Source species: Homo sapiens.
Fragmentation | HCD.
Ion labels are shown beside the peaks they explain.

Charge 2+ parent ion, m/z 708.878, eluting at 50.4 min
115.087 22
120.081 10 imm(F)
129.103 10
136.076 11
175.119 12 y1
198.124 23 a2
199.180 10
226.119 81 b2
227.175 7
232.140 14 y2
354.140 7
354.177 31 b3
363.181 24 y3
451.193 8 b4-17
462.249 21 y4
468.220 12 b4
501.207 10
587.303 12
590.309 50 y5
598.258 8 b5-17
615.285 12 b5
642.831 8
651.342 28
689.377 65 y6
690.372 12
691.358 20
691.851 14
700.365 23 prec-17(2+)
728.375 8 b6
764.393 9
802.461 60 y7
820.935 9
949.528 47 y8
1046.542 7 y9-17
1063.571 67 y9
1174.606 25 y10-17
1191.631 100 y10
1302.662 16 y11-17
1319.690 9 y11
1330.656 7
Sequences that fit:
1) PQQNFLVQVMGR 99%
Bond coverage: 11 of 11
From protein: Bifunctional peptidase and arginyl-hydroxylase JMJD5 (KDM8, Q8N371)
Protein positions: 324-335
Organism: Homo sapiens
Observed mass: 1415.741 Da